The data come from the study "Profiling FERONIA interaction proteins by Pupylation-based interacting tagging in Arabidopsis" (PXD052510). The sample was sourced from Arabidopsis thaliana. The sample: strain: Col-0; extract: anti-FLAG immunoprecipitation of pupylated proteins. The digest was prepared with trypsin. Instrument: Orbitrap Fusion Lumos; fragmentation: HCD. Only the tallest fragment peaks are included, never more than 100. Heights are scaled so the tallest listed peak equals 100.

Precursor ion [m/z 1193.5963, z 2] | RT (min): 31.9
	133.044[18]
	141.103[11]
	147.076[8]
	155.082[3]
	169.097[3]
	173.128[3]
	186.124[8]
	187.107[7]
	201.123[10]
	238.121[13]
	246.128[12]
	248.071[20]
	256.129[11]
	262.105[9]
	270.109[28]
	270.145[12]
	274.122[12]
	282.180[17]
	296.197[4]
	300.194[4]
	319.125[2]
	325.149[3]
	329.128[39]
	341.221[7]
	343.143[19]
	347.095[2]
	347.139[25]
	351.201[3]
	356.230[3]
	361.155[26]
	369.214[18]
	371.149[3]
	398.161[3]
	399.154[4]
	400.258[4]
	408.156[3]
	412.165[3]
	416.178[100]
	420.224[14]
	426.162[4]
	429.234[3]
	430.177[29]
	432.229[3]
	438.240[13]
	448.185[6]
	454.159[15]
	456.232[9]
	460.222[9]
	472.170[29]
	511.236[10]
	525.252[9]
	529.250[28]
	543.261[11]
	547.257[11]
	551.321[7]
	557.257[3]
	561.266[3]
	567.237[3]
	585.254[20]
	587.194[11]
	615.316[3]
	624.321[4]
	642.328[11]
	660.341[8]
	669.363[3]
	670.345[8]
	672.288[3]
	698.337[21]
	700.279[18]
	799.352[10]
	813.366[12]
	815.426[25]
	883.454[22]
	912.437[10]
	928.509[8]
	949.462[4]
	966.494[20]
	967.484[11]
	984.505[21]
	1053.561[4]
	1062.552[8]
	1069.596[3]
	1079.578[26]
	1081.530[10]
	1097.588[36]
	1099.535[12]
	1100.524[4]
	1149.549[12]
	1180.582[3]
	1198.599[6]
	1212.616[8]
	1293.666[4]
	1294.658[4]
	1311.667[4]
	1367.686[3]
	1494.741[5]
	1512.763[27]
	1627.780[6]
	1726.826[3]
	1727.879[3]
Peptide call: VSC[+57.0215]LSIVDPGDSDIIK[+57.0215]TLPGDQ (70%); alternatively anything else (30%)
Matched peaks: C(cam) immonium (133.044); y1 (147.076); b2-18 (169.097); b2 (187.107); y2 (262.105); int(DPG) (270.109); int(SIV-18) (282.180); int(SIV) (300.194); y3 (319.125); b3-18 (329.128); int(SC[+57.0215]L-18) (343.143); b3 (347.139); int(SC[+57.0215]L) (361.155); int(TLPG) (369.214); y4-17 (399.154); int(IK[+57.0215]T) (400.258); y4 (416.178); int(SDII) (429.234); a4 (432.229); int(SC[+57.0215]LS) (448.185); b4 (460.222); int(PGDSD) (472.170); b5-18 (529.250); b5 (547.257); int(PGDSDI) (585.254); b6-18 (642.328); b6 (660.341); y7 (815.426); y8 (928.509); y14-18 (1494.741); y14 (1512.763); y15 (1627.780)